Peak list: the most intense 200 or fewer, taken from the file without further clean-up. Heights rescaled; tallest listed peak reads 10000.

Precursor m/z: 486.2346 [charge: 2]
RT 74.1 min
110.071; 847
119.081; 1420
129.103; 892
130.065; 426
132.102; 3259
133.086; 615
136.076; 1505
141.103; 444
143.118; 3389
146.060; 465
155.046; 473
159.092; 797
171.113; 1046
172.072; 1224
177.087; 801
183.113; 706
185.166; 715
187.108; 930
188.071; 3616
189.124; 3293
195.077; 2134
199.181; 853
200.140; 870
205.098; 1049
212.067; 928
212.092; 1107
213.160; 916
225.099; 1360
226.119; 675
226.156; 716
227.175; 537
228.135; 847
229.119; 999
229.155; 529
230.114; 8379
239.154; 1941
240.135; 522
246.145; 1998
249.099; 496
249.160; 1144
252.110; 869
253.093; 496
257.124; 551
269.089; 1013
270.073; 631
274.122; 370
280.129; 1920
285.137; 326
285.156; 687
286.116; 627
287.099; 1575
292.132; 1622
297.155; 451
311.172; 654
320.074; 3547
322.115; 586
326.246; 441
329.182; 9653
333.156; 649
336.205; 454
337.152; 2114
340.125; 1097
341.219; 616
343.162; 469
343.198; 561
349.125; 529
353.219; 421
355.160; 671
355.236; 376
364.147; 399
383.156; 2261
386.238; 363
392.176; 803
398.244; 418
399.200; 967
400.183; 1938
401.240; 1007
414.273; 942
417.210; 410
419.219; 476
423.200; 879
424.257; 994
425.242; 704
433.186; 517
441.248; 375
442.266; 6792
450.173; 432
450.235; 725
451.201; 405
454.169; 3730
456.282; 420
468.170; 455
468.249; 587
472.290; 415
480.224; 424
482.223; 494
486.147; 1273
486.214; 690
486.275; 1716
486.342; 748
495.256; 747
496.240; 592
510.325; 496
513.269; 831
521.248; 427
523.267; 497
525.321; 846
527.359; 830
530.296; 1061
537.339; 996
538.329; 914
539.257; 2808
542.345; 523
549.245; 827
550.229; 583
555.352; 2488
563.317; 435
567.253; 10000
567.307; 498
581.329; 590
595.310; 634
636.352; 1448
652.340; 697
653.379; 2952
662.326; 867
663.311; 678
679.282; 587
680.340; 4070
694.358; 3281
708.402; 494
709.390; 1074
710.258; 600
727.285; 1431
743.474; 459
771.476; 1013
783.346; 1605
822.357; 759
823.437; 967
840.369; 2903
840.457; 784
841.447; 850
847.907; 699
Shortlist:
1. SHDNIICGI (confidence 99%)
Molecular formula: C40H66N12O14S | Share of listed intensity explained: 26% | Bond coverage: 7 of 8 | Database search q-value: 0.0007
Fragment assignments:
| m/z | ion |
|---|---|
| 132.102 | y1 |
| 189.124 | y2 |
| 292.132 | y3 |
| 225.099 | b2 |
| 340.125 | b3 |
| 454.169 | b4 |
| 567.253 | b5 |
| 680.340 | b6 |
| 783.346 | b7 |
| 392.176 | b7^2 |
| 840.369 | b8 |
| 171.113 | y2-18 |
| 274.122 | y3-18 |
| 322.115 | b3-18 |
| 549.245 | b5-18 |
| 550.229 | b5-17 |
| 662.326 | b6-18 |
| 663.311 | b6-17 |
| 822.357 | b8-18 |
| 539.257 | a5 |
| 652.340 | a6 |
| 341.219 | NII internal |
| 343.162 | DNI internal |
| 480.224 | HDNI internal |
| 110.071 | immonium H |

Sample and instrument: The biological material was derived from Homo sapiens. No protease was used to prepare these peptides. MS instrument: Orbitrap Ascend.